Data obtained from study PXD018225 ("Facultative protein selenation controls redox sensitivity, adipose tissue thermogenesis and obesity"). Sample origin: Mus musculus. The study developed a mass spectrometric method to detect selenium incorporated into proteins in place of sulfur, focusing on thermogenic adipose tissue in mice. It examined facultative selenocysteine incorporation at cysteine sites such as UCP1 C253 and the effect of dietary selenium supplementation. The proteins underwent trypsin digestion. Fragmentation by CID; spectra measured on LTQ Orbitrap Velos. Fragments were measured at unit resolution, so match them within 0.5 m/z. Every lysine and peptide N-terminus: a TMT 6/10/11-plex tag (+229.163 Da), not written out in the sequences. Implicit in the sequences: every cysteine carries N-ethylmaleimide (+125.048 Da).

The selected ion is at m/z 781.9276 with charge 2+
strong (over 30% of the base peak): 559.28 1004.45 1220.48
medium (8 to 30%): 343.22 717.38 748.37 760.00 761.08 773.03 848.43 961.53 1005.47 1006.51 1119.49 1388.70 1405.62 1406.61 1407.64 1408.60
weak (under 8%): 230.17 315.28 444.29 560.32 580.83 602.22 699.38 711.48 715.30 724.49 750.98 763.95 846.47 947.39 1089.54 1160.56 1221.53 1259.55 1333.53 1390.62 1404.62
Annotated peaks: 602.22 is y5, 715.30 is y6, 846.47 is y7, 947.39 is y8, 1004.45 is y9, 1119.49 is y10, 1220.48 is y11, 343.22 is b1, 444.29 is b2, 559.28 is b3, 717.38 is b5, 848.43 is b6, 961.53 is b7, 1089.54 is b8, 1160.56 is b9, 1259.55 is b10, 1388.70 is b11, 699.38 is b5-H2O, 315.28 is a1, 773.03 is parent-H2O^2, 1005.47 is y9 iso1, 1221.53 is y11 iso1
Possible sequences: {"ITDGTMLQAVER": 0.99}
Chemical formula: C63[13C]4H116N17[15N]O22S; Precursor error: +4.5 ppm; Matched intensity: 71%; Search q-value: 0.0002; Order not shown by the fragments: none